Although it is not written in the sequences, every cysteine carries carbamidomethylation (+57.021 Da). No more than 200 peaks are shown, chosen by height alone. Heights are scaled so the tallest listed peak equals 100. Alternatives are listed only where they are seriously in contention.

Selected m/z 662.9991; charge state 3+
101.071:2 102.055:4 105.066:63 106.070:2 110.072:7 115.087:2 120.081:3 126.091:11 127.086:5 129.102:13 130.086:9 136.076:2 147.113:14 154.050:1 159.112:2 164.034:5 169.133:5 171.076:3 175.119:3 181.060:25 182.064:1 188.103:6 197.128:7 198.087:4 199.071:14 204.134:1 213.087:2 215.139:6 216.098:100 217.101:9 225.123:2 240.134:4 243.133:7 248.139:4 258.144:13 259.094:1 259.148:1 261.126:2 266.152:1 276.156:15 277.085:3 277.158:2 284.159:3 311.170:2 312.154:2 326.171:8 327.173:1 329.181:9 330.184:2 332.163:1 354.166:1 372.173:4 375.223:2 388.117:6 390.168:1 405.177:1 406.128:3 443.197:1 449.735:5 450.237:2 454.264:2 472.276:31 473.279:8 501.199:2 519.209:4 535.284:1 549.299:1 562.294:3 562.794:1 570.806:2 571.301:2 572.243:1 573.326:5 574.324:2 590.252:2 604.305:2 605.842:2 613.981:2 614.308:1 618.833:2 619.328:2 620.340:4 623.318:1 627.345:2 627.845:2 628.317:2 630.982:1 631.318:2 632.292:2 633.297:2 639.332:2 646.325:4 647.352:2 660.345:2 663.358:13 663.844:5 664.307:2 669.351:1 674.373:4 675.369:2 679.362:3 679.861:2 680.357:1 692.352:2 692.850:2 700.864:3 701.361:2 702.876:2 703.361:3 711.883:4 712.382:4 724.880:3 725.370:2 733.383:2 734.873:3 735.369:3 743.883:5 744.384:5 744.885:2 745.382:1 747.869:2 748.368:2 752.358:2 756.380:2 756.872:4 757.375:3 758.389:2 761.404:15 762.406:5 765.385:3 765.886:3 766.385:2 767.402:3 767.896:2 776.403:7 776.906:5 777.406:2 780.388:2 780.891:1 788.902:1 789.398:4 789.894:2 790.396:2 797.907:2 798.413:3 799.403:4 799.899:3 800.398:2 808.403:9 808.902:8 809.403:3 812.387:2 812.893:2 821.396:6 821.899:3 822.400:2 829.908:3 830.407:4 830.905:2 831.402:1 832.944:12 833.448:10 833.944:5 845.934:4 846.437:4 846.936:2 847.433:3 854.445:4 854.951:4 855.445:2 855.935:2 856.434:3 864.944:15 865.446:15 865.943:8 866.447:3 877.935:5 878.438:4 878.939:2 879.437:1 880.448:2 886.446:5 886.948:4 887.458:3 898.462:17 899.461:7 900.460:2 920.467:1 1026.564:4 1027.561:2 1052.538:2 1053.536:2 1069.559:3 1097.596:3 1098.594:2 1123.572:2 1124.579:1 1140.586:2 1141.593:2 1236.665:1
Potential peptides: {"SQLEEM[Oxidation]LAK[Carbamyl]HSTTPVEK": "90%"}
Molecular formula: C83H139N23O31S
Precursor mass error: +1.3 ppm
Explained intensity: 56%
Cleavages seen: 15 of 16
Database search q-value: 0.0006
Precursor neutral mass: 1985.975 Da
Residues whose order the peaks leave open: S1-Q2
Peak labels: [(147.113, "y1"), (276.156, "y2"), (375.223, "y3"), (472.276, "y4"), (573.326, "y5"), (674.373, "y6"), (761.404, "y7"), (898.462, "y8"), (449.735, "y8 2+"), (1069.559, "y9"), (535.284, "y9 2+"), (570.806, "y10 2+"), (627.345, "y11 2+"), (700.864, "y12 2+"), (765.385, "y13 2+"), (829.908, "y14 2+"), (886.446, "y15 2+"), (216.098, "b2"), (329.181, "b3"), (129.102, "y1-H2O"), (130.086, "y1-NH3"), (258.144, "y2-H2O"), (454.264, "y4-H2O"), (744.384, "y7-NH3"), (880.448, "y8-H2O"), (1052.538, "y9-NH3"), (1123.572, "y10-NH3"), (562.294, "y10-NH3 2+"), (1236.665, "y11-NH3"), (618.833, "y11-NH3 2+"), (692.352, "y12-NH3 2+"), (733.383, "y13-CH4SO 2+"), (756.380, "y13-H2O 2+"), (756.872, "y13-NH3 2+"), (797.907, "y14-CH4SO 2+"), (821.396, "y14-NH3 2+"), (854.445, "y15-CH4SO 2+"), (877.935, "y15-NH3 2+"), (198.087, "b2-H2O"), (199.071, "b2-NH3"), (311.170, "b3-H2O"), (312.154, "b3-NH3"), (188.103, "a2"), (169.133, "internal PV-CO"), (197.128, "internal PV"), (215.139, "internal LE-CO"), (225.123, "internal LE-H2O"), (243.133, "internal LE"), (259.094, "internal EE"), (261.126, "internal M[Oxidation]L"), (277.085, "internal EM[Oxidation]"), (326.171, "internal PVE"), (332.163, "internal M[Oxidation]LA"), (354.166, "internal LEE-H2O"), (372.173, "internal LEE"), (388.117, "internal EEM[Oxidation]-H2O"), (390.168, "internal EM[Oxidation]L"), (406.128, "internal EEM[Oxidation]"), (519.209, "internal LEEM[Oxidation]"), (101.071, "immonium Q"), (102.055, "immonium E"), (110.072, "immonium H"), (217.101, "b2 13C"), (259.148, "y2-H2O 13C"), (277.158, "y2 13C"), (327.173, "internal PVE 13C"), (330.184, "b3 13C"), (450.237, "y8 2+ 13C"), (473.279, "y4 13C"), (562.794, "y10-NH3 2+ 13C"), (574.324, "y5 13C"), (627.845, "y11 2+ 13C"), (692.850, "y12-NH3 2+ 13C"), (701.361, "y12 2+ 13C"), (745.382, "y7-NH3 13C"), (757.375, "y13-NH3 2+ 13C"), (762.406, "y7 13C"), (765.886, "y13 2+ 13C"), (766.385, "y13 2+ 13C2"), (798.413, "y14-CH4SO 2+ 13C"), (821.899, "y14-NH3 2+ 13C"), (822.400, "y14-NH3 2+ 13C2"), (830.407, "y14 2+ 13C"), (830.905, "y14 2+ 13C2"), (831.402, "y14 2+ 13C3"), (854.951, "y15-CH4SO 2+ 13C"), (855.445, "y15-CH4SO 2+ 13C2"), (878.438, "y15-NH3 2+ 13C"), (878.939, "y15-NH3 2+ 13C2"), (879.437, "y15-NH3 2+ 13C3"), (886.948, "y15 2+ 13C"), (887.458, "y15 2+ 13C2"), (899.461, "y8 13C"), (900.460, "y8 13C2"), (1053.536, "y9-NH3 13C"), (1124.579, "y10-NH3 13C")]

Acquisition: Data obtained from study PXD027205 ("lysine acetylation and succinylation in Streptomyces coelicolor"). Species sampled: Streptomyces coelicolor. Sample conditions: strain: M145; material: mycelium cells; medium: TSB with 50 mM glucose; time: log phase, 2 days. The digesting enzyme was trypsin. The peptide ions were fragmented by HCD; the mass spectrometer was Q Exactive HF-X.